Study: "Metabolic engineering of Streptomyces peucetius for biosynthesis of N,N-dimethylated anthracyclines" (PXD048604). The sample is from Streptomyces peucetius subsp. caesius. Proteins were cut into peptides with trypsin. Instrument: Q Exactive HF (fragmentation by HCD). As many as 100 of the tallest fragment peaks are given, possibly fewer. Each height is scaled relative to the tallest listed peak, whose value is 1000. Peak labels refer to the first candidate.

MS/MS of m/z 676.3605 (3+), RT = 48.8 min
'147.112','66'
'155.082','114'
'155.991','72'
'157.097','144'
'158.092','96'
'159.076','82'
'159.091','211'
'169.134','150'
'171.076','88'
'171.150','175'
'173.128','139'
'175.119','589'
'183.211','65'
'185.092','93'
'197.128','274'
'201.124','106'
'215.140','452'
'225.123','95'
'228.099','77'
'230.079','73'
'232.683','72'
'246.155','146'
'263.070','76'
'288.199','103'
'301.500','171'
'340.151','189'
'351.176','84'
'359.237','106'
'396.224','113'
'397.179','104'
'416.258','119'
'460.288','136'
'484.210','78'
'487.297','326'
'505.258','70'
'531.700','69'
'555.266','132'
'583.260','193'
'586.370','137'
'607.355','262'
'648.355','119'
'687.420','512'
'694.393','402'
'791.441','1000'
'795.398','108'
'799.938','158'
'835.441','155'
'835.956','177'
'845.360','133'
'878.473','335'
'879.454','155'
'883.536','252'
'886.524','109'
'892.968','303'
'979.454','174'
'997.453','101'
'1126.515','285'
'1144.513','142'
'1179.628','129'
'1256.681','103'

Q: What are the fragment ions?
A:
  175.119 y1
  416.258 y3
  487.297 y4
  586.370 y5
  687.420 y6
  883.536 y8
  1256.681 y11
  799.938 y14^2
  835.441 y15^2
  892.968 y16^2
  997.453 b9
  1144.513 b10
  158.092 y1-NH3
  225.123 b2-H2O
  340.151 b3-H2O
  979.454 b9-H2O
  1126.515 b10-H2O
  215.140 a2

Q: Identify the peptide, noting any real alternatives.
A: ELDAGERPEFPVTVAIQR
How sure: 99%
Other contenders: none found
Looks chimeric with: GTTHWFDM[+15.9949]GTSPSFTAIR, 3+, precursor 676.65. Ions: b2 159.076, y3 359.237, b4 397.179, y4 460.288, b5 583.260, y5 607.355, y7 791.441, b7 845.360, y8 878.473